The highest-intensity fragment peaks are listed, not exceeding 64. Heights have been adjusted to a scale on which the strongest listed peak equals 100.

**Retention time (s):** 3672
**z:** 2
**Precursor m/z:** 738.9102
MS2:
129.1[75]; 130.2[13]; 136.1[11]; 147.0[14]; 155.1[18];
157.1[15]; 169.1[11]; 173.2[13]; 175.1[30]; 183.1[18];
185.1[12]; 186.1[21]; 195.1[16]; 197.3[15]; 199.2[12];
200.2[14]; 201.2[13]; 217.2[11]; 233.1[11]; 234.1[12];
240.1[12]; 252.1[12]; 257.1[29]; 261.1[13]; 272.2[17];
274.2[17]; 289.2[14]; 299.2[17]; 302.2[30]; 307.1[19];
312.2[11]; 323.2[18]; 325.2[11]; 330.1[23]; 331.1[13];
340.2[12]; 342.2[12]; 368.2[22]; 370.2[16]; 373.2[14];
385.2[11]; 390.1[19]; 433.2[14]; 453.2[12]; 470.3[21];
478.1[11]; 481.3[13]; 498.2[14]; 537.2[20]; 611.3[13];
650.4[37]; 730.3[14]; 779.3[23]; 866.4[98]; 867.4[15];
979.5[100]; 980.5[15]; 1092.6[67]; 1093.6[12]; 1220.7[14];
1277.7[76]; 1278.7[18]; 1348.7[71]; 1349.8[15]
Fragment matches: 175.1 y1 +R, 289.2 y2 +N, 390.1 y3 +T, 537.2 y4 +F, 650.4 y5 +L, 779.3 y6 +E, 866.4 y7 +S, 979.5 y8 +L, 1092.6 y9 +L, 1220.7 y10 +Q, 1277.7 y11 +G, 1348.7 y12 +A, 200.2 b2 +KA, 257.1 b3 +G, 385.2 b4 +Q, 498.2 b5 +L, 611.3 b6 +L, 157.1 y1-H2O, 272.2 y2-NH3, 373.2 y3-NH3, 183.1 b2-NH3, 240.1 b3-NH3, 368.2 b4-NH3, 481.3 b5-NH3, 470.3 a5, 867.4 y7 isotope, 980.5 y8 isotope, 1093.6 y9 isotope, 1278.7 y11 isotope, 1349.8 y12 isotope
Best candidate: KAGQLLSELFTNR
Confidence in the match: 60%
Runners-up: KAGQLISELFTNR (confidence 35%)
The I/L forms fit the peaks equally well.
Observed mass: 1475.806 Da

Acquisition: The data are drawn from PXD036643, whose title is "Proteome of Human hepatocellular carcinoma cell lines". Organism: Homo sapiens. Proteomic profiling of nine commonly used hepatocellular carcinoma cell lines, with each cell line's digest fractionated by high-pH reversed-phase chromatography into six fractions and analysed by data-dependent LC-MS/MS. The aim is a proteome overview of the cell lines and a spectral library for DIA quantification. The runs here are the six fractions of one replicate of the HCCLM3 cell line. The sample: run type: fraction series; strain: HCCLM3; material: cultured cells; health: hepatocellular carcinoma; medium: DMEM with 10% fetal bovine serum; extract: whole-cell lysate tryptic peptides, high-pH reversed-phase fractionated; fraction: 1. The proteins underwent trypsin digestion. Measured on Q Exactive HF (HCD). Fragment masses are of low resolution, good to about 0.5 m/z.